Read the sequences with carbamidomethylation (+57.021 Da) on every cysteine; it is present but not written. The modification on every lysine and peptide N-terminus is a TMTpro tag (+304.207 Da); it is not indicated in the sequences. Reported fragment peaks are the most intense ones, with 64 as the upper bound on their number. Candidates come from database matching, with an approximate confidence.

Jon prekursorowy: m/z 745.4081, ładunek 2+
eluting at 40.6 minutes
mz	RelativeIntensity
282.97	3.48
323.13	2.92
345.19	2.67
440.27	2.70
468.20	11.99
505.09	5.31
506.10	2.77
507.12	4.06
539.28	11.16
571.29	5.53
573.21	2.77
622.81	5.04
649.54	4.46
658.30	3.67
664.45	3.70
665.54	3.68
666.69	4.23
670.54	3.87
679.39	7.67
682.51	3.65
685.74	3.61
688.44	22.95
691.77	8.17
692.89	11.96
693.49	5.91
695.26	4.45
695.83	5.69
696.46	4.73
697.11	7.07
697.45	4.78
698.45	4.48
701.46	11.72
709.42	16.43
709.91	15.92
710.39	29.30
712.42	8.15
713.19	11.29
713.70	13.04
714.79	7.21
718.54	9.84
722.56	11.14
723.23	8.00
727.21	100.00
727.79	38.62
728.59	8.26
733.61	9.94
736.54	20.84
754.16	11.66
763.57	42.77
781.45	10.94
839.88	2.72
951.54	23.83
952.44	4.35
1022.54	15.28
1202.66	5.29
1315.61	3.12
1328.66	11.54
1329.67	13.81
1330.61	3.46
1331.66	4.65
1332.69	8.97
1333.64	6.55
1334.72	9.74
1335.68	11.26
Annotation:
mz,ion
345.19,y3
440.27,a1
468.20,b1
539.28,b2
679.39,a4
736.54,prec-H2O^2
951.54,y9
952.44,y9+i
1022.54,y10
1315.61,b10
Proposed peptide: YAPAHTAEVAR
Conf.: 90%
Runners-up: none close
Precursor mass error: +0.5 ppm | Bond coverage: 4 of 10 | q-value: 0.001 | Protein: Aldo-keto reductase (KY5_0368, A0A291Q1L5) | Residues: 319-329 | Organism: Streptomyces formicae | Residues whose order the peaks leave open: P3-E8, V9-A10

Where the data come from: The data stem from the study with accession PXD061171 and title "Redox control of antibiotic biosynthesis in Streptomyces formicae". The sample comes from Streptomyces formicae. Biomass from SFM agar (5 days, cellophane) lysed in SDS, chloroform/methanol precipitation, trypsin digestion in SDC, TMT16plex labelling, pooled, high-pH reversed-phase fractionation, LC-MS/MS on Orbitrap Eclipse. Recorded for this sample: material: whole-cell biomass; medium: SFM agar; time: 5 days growth. Digestion was done with trypsin. The spectra come from Orbitrap Eclipse, and fragmentation was by CID. Expect fragment mass errors of up to 0.5 m/z.